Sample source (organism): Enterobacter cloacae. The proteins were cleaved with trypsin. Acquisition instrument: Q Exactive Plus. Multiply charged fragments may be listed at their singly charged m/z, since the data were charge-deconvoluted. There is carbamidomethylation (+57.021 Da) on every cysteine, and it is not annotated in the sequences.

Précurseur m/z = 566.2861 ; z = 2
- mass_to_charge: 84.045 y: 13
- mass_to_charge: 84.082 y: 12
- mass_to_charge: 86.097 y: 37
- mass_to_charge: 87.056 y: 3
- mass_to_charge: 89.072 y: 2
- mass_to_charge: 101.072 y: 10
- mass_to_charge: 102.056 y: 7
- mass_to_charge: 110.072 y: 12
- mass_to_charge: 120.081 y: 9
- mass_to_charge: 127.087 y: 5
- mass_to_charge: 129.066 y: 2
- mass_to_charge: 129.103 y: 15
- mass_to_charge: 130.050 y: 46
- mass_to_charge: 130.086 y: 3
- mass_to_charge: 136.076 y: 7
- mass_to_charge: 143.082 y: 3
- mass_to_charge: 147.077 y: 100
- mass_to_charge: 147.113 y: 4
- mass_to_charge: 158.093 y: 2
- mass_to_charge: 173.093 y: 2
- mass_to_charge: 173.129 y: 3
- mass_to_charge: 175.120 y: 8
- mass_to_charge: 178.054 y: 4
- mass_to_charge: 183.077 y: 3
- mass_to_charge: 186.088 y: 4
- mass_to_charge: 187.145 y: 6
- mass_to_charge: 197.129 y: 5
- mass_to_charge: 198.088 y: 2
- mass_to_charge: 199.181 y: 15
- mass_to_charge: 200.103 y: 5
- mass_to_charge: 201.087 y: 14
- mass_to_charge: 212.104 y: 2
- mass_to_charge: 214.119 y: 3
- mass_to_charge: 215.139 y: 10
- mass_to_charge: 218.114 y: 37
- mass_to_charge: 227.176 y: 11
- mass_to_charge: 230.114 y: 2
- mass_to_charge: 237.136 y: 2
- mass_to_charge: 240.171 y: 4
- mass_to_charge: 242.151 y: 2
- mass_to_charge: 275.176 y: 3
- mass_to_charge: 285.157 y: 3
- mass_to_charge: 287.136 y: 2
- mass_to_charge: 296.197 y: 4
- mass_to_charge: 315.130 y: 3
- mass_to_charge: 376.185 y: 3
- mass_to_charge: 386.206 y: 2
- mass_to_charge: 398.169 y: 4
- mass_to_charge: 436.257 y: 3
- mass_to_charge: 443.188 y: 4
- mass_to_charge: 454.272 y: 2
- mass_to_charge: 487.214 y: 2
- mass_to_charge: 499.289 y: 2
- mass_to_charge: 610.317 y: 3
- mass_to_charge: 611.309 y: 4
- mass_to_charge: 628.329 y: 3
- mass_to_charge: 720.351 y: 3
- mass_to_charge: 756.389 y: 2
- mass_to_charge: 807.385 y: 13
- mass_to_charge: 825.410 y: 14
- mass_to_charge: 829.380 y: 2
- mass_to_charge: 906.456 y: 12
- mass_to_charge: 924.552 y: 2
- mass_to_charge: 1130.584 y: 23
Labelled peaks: y1 = 147.08, y2 = 218.11, y4 = 376.19, b2 = 215.14, b5 = 499.29, b6 = 628.33, b7 = 756.39, y1-18 = 129.07, y1-17 = 130.05, y2-18 = 200.10, y2-17 = 201.09, y5-17 = 487.21, b2-18 = 197.13, b3-18 = 296.20, b6-18 = 610.32, b6-17 = 611.31, b8-18 = 825.41, a2 = 187.15, int. AA = 143.08, int. NA-28 = 158.09, int. NA = 186.09, int. SAA-18 = 212.10, int. VN = 214.12, int. SAA = 230.11, int. VNA = 285.16, int. QSA = 287.14, int. NAE = 315.13, int. TVNA = 386.21, int. NAEQ = 443.19, Imm-E-18 = 84.05, Imm-L/I = 86.10, Imm-N = 87.06, Imm-Q = 101.07, Imm-E = 102.06
Call: LTVNAEQSAAQ
Confidence: 99%
Modified residues: none
Theoretical neutral mass: 1130.5568 Da
Explained intensity: 65%
Cleavages seen: 6 of 10
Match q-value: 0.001
Observed mass: 1130.558 Da
Residues whose order the peaks leave open: L1-T2, V3-A5, S8-A9